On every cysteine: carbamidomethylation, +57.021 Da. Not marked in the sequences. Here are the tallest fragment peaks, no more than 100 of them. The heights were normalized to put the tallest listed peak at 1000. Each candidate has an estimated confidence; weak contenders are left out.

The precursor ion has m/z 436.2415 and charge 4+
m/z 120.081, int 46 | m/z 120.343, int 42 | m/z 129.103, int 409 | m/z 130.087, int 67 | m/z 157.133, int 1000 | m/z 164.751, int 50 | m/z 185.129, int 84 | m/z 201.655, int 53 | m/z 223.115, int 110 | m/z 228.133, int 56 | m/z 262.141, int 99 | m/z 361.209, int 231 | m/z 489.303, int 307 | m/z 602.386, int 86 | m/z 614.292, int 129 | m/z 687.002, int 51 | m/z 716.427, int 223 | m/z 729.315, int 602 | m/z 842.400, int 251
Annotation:
m/z 262.141: y2
m/z 361.209: y3
m/z 489.303: y4
m/z 602.386: y5
m/z 716.427: y6
m/z 185.129: b2
m/z 129.103: y1-H2O
m/z 130.087: y1-NH3
m/z 157.133: a2
m/z 228.133: internal-LN
Proposed peptide: ALDRLNDDLNIKVDK
Assignment confidence: highly likely, 90%
Elemental formula: C74H128N22O26 | Calculated mass: 1740.9370 Da | Share of listed intensity explained: 66% | Backbone bonds with an ion: 6 of 14 | Source protein: Putative CRISPR-associated exonuclease, Cas4 family (NVIE_027860, A0A060HNL8) | Residues: 14-28 | Organism: Nitrososphaera viennensis | Measured neutral mass: 1740.937 Da | Order not fixed by the main ion series: A1-L2, D3-L9, D14-K15

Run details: Species: Nitrososphaera viennensis EN76. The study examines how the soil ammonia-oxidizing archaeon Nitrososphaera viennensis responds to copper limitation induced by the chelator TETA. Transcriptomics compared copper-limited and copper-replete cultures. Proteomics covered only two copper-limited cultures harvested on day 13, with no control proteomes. Sample details: strain: EN76; material: cells; treatment: copper limitation (TETA chelator); time: 13 days; extract: TRIzol protein extract. Cleavage enzyme: trypsin. Which instrument? Q Exactive Plus. Peaks come from MaxQuant's processed lists, in which most multiply charged fragments are given as 1+.